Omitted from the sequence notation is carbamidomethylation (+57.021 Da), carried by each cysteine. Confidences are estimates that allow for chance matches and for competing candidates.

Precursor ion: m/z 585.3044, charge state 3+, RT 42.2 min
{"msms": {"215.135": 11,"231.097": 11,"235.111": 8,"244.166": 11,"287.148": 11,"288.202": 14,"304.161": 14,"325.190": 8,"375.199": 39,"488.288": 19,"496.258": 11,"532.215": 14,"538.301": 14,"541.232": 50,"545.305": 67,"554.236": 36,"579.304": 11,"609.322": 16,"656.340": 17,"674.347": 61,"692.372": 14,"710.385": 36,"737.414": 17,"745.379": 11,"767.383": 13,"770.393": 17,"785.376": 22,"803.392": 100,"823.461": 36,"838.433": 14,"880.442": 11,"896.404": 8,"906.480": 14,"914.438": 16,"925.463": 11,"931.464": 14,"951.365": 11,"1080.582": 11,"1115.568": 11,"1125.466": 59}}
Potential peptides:
1. LTVSHTALQEEGLAER: 0.99
Precursor mass error: -5.3 ppm
Share of listed intensity explained: 55%
Bonds covered: 11 of 15
Order not fixed by the main ion series: L1-T2, V3-H5, E15-R16
Fragment annotation:
803.392  y7
545.305  y5
674.347  y6
375.199  y3
710.385  b7
823.461  b8
785.376  y7-H2O
488.288  y4
770.393  y14(2+)
656.340  y6-H2O
692.372  b7-H2O
304.161  y2
538.301  b5
1080.582  b10
579.304  p-H2O(3+)
1115.568  y10

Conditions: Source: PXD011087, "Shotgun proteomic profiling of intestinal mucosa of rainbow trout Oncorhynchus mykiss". The analysed material came from Oncorhynchus mykiss. Experimental condition: material: posterior intestinal mucosa; treatment: Yersinia ruckeri biotype 2 (A7959-11) bath exposure; time: 3 days post exposure; extract: FASP tryptic digest. The protease here was trypsin. Spectra were acquired on TripleTOF 5600.